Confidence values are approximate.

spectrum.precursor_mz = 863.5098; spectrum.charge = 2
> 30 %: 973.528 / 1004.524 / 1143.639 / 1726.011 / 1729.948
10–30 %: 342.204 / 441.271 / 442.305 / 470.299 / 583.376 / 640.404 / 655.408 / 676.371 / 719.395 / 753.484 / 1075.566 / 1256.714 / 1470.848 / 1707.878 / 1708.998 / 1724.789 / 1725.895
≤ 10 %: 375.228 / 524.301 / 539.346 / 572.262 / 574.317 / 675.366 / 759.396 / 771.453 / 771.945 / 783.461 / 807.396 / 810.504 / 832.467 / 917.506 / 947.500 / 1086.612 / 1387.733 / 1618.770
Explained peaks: 375.23 y3 +EVK, 574.32 y5 +AQ, 675.37 y6 +T, 973.53 y9 +GQL, 1086.61 y10 +I, 1143.64 y11 +G, 1256.71 y12 +L, 1470.85 y13 +K[hydroxyisobutyryl], 771.45 y14(2+) +A, 470.30 b4, 583.38 b5 +L, 640.40 b6 +G, 753.48 b7 +I, 810.50 b8 +G, 1726.01 p
Sequences that fit:
1. ALAK[hydroxyisobutyryl]LGIGQLTAQEVK (90%)
Chemical formula: C77H136N20O24
Theoretical neutral mass: 1725.0036 Da
Precursor mass error: +0.8 ppm
Bonds covered: 10 of 15
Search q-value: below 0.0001
Source protein: LETM1 domain-containing protein 1 (Letmd1, Q924L1)
Organism: Mus musculus
Precursor neutral mass: 1725.005 Da
Stretches of unproven order: A1-L2, Q9-L10, A12-Q13, E14-K16

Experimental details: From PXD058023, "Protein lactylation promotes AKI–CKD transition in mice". Sample organism: Mus musculus. Conditions of this sample: material: kidney. Digested with trypsin. Tandem mass spectra were obtained on timsTOF Pro. Fragment peaks have been charge-reduced to 1+ wherever their charge could be determined.